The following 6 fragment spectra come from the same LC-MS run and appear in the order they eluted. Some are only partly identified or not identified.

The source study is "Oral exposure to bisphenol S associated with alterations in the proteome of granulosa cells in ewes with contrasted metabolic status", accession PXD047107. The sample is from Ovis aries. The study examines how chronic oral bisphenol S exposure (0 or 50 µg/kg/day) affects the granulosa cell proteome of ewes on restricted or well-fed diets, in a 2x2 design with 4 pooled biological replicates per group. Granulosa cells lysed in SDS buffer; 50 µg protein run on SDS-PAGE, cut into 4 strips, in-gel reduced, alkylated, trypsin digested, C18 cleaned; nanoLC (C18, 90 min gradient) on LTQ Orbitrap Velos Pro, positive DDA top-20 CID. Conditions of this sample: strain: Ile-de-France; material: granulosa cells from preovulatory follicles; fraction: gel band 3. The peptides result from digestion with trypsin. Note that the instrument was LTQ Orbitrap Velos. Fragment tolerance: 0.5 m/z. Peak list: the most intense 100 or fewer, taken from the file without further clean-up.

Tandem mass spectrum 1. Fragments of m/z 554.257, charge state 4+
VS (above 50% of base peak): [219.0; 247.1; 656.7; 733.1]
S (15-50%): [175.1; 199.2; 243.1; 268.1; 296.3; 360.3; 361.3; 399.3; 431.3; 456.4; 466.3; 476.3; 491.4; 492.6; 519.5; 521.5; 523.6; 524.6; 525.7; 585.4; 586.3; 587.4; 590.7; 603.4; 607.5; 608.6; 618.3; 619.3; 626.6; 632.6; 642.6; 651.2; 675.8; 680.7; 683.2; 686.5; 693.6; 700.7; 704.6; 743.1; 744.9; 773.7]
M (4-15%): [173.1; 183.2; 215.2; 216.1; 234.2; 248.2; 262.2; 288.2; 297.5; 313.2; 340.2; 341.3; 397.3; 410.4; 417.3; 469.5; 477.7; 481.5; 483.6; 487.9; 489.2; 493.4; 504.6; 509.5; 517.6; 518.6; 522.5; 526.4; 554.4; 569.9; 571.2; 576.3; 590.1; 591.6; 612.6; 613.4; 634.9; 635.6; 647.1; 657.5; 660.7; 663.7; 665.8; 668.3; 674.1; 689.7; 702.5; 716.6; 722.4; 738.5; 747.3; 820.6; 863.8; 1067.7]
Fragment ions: no ion series assigned
ID: none found

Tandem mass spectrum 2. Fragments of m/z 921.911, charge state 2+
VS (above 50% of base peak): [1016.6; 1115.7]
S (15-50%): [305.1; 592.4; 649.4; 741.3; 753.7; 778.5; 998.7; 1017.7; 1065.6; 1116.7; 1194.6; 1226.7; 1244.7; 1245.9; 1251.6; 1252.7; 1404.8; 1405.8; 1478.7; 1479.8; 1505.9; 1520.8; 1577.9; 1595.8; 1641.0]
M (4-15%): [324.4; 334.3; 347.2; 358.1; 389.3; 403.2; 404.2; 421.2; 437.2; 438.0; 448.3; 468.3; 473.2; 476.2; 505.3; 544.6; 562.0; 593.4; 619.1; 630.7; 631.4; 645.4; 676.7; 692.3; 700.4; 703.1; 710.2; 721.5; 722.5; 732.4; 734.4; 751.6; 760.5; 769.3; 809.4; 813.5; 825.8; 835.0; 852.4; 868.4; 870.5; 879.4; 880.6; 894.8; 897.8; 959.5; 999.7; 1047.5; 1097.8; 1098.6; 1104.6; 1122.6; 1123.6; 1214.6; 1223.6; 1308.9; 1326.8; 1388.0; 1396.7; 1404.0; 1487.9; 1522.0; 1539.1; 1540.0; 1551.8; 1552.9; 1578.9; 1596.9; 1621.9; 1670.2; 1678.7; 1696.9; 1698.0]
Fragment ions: no ion series assigned
ID: no reliable match

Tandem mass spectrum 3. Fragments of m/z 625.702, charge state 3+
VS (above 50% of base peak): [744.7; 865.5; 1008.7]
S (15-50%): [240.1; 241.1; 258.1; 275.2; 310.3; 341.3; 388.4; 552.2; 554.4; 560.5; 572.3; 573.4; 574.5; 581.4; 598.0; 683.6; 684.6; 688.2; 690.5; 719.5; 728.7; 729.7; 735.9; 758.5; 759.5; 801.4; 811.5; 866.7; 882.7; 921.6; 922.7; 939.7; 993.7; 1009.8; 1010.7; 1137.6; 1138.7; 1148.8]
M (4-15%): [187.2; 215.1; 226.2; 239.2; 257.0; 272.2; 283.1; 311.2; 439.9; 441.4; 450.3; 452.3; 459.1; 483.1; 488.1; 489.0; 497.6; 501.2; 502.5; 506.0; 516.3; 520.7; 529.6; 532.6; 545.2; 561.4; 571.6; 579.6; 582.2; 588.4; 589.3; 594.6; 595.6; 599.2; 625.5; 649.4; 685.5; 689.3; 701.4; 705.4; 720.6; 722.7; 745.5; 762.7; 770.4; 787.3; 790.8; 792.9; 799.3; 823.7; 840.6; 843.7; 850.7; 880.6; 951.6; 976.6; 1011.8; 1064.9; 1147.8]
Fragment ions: {"275.2": "y2", "388.4": "y3", "728.7": "y6", "865.5": "y7", "993.7": "y8", "1064.9": "y9", "441.4": "b3", "554.4": "b4", "683.6": "b5", "811.5": "b6", "882.7": "b7", "1010.7": "b8", "506.0": "b8^2", "1147.8": "b9", "574.5": "b9^2", "688.2": "b11^2", "744.7": "b12^2", "801.4": "b13^2", "684.6": "b5 isotope", "729.7": "y6 isotope", "866.7": "y7 isotope", "1011.8": "b8 isotope"}
ID: [Carbamidomethyl]-RKVIEQAQHINLLQK
Reliability: toss-up, 40%
Other contenders: RK[Carbamidomethyl]VIEQAQHINLLQK (long shot, 30%); another sequence or form (long shot, 30%)
Localization is not certain.

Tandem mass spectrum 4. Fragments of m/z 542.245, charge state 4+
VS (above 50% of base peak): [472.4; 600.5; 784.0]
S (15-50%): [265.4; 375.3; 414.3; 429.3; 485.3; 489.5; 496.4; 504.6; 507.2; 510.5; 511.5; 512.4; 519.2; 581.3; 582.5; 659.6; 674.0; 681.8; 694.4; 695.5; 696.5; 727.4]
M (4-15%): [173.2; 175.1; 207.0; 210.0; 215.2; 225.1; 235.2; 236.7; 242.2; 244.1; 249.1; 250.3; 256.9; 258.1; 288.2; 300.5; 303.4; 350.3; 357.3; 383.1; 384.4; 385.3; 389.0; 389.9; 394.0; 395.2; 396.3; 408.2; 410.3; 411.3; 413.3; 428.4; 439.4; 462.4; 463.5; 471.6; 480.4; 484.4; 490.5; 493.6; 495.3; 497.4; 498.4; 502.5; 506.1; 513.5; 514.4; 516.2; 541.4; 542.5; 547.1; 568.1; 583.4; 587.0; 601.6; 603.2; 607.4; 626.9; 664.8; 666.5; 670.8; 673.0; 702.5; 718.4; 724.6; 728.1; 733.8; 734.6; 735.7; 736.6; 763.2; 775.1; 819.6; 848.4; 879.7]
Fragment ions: {"175.1": "y1", "288.2": "y2", "375.3": "y3", "472.4": "y4", "600.5": "y6", "702.5": "b6", "489.5": "b8^2", "727.4": "b12^2", "784.0": "b13^2", "819.6": "b14^2", "357.3": "y3-H2O or y7^2", "601.6": "y6 isotope"}
ID: EHINLGC[Carbamidomethyl]DVDFDIAGPSIR + a calcium ion in place of two protons (+37.947 Da) (site open)
Reliability: very likely, 90%

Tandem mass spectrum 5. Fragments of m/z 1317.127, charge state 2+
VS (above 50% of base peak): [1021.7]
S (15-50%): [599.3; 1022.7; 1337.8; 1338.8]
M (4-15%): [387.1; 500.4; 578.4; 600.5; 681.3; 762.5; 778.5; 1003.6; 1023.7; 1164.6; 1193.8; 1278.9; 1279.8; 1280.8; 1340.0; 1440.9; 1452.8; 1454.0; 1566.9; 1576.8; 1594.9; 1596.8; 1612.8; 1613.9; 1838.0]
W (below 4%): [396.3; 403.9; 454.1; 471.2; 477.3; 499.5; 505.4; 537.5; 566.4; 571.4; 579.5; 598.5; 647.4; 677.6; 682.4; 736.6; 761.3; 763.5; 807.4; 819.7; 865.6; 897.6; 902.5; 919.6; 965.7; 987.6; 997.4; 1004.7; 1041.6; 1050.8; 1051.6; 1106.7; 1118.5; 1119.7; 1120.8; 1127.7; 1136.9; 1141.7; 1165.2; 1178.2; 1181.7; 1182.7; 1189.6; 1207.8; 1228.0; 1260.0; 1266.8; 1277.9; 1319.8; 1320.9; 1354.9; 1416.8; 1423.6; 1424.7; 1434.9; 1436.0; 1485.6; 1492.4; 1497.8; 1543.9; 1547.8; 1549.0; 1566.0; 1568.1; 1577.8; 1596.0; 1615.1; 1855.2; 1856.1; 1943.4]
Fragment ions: {"578.4": "y4", "677.6": "y5", "778.5": "y6", "1021.7": "y8", "1193.8": "y10", "1337.8": "y12", "1452.8": "y13", "1566.0": "y14", "1181.7": "b9", "1440.9": "b12", "1497.8": "b13", "1612.8": "b14", "1003.6": "y8-H2O", "1119.7": "y9-NH3", "1319.8": "y12-H2O", "1434.9": "y13-H2O", "1547.8": "y14-H2O", "387.1": "b3-NH3", "499.5": "b4-H2O", "500.4": "b4-NH3", "598.5": "b5-H2O", "599.3": "b5-NH3", "762.5": "b6-NH3", "1051.6": "b8-NH3", "1164.6": "b9-NH3", "1594.9": "b14-H2O", "579.5": "y4 isotope", "600.5": "b5-NH3 isotope", "763.5": "b6-NH3 isotope", "1022.7": "y8 isotope", "1120.8": "y9-NH3 isotope", "1182.7": "b9 isotope", "1320.9": "y12-H2O isotope", "1338.8": "y12 isotope", "1436.0": "y13-H2O isotope", "1454.0": "y13 isotope", "1596.0": "b14-H2O isotope", "1613.9": "b14 isotope"}
ID: QQFLVYC[Carbamidomethyl]EIDGSGN[Deamidated]GWTVFQKR
Reliability: near certain, 99%

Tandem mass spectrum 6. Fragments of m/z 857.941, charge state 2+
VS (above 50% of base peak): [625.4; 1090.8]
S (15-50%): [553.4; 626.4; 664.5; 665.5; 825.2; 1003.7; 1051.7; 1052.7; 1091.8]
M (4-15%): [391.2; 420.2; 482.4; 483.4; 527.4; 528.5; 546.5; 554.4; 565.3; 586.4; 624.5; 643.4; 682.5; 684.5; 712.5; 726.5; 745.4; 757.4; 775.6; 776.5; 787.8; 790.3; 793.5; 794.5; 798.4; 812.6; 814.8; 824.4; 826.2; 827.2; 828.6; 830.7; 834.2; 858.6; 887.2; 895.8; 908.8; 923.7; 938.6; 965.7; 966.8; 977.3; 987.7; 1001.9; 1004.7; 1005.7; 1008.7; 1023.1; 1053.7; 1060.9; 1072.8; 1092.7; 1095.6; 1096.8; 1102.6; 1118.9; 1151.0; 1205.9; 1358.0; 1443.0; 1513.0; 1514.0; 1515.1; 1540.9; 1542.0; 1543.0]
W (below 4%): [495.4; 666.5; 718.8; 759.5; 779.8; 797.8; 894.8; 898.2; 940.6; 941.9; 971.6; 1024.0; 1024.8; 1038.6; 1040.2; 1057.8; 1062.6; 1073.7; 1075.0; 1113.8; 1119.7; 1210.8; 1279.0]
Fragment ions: no ion series assigned
ID: unassigned